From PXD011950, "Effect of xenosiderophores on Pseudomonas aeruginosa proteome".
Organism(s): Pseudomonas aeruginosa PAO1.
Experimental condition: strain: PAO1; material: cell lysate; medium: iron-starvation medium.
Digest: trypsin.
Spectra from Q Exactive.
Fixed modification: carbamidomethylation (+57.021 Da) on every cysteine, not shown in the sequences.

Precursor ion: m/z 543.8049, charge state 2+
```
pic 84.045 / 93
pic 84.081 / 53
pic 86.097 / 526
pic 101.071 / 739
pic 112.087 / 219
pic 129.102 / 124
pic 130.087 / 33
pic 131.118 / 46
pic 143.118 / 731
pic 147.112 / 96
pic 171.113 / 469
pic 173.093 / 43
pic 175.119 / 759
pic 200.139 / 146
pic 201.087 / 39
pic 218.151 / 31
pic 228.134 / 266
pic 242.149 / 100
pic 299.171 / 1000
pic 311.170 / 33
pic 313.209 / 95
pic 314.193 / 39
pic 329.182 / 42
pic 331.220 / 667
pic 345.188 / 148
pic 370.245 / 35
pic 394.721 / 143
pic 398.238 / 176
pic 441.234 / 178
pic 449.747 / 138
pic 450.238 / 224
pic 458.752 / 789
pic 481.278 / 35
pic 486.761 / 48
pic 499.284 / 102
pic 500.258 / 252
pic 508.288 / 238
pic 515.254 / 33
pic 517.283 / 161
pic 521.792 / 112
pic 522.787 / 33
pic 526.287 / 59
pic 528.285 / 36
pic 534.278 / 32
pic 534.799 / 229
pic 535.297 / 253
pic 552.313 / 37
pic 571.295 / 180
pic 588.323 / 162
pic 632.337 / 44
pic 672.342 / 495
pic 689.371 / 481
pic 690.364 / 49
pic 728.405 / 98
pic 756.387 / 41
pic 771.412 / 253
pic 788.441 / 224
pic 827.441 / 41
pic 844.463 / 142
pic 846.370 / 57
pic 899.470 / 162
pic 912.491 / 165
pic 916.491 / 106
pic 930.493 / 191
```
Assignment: AVQVTAGERR
Confidence: 99%
PTMs: none; Molecular formula: C44H79N17O15; Error: +1.0 ppm; Matched intensity: 83%; Cleavages seen: 8 of 9; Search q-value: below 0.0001
Identified fragments:
```
pic 84.045 / 93 = imm E-H2O
pic 84.081 / 53 = none
pic 86.097 / 526 = none
pic 101.071 / 739 = imm Q
pic 112.087 / 219 = imm R-NH3
pic 129.102 / 124 = none
pic 130.087 / 33 = none
pic 131.118 / 46 = none
pic 143.118 / 731 = a2
pic 147.112 / 96 = none
pic 171.113 / 469 = b2
pic 173.093 / 43 = internal-TA
pic 175.119 / 759 = y1
pic 200.139 / 146 = internal-VQ-CO
pic 201.087 / 39 = none
pic 218.151 / 31 = none
pic 228.134 / 266 = internal-VQ
pic 242.149 / 100 = none
pic 299.171 / 1000 = b3
pic 311.170 / 33 = internal-QVT-H2O
pic 313.209 / 95 = y2-H2O
pic 314.193 / 39 = y2-NH3
pic 329.182 / 42 = internal-QVT
pic 331.220 / 667 = y2
pic 345.188 / 148 = y6²⁺
pic 370.245 / 35 = a4
pic 394.721 / 143 = y7²⁺
pic 398.238 / 176 = b4
pic 441.234 / 178 = none
pic 449.747 / 138 = y8-H2O²⁺
pic 450.238 / 224 = y8-NH3²⁺
pic 458.752 / 789 = y8²⁺
pic 481.278 / 35 = b5-H2O
pic 486.761 / 48 = none
pic 499.284 / 102 = b5
pic 500.258 / 252 = y4-NH3
pic 508.288 / 238 = y9²⁺
pic 515.254 / 33 = none
pic 517.283 / 161 = y4
pic 521.792 / 112 = none
pic 522.787 / 33 = none
pic 526.287 / 59 = none
pic 528.285 / 36 = none
pic 534.278 / 32 = none
pic 534.799 / 229 = precursor-H2O²⁺
pic 535.297 / 253 = precursor-NH3²⁺
pic 552.313 / 37 = b6-H2O
pic 571.295 / 180 = y5-NH3
pic 588.323 / 162 = y5
pic 632.337 / 44 = none
pic 672.342 / 495 = y6-NH3
pic 689.371 / 481 = y6
pic 690.364 / 49 = none
pic 728.405 / 98 = none
pic 756.387 / 41 = b8
pic 771.412 / 253 = y7-NH3
pic 788.441 / 224 = y7
pic 827.441 / 41 = none
pic 844.463 / 142 = none
pic 846.370 / 57 = none
pic 899.470 / 162 = y8-NH3
pic 912.491 / 165 = b9
pic 916.491 / 106 = y8
pic 930.493 / 191 = none
```